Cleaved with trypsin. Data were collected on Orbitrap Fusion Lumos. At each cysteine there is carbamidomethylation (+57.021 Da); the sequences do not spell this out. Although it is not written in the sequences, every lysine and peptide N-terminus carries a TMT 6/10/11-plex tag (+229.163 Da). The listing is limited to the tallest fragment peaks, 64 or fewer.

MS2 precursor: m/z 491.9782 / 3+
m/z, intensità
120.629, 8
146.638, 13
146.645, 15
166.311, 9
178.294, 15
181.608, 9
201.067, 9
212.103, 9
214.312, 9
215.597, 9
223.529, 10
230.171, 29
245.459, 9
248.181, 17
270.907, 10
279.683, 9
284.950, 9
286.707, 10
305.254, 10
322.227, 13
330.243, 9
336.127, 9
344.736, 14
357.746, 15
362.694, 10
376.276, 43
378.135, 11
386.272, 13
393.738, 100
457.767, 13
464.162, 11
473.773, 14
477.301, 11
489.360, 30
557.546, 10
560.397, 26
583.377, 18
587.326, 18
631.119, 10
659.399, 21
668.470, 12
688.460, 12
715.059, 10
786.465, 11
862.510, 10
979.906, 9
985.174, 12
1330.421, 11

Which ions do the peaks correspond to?
intact tag at 230.171 | y1 at 376.276 | b1 at 386.272 | b5++ at 393.738 | b6++ at 457.767 | y2 at 489.360 | y3 at 560.397 | b3-NH3 at 583.377 | y4 at 688.460 | b5 at 786.465

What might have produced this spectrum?
RITADQALK - almost certain, 99%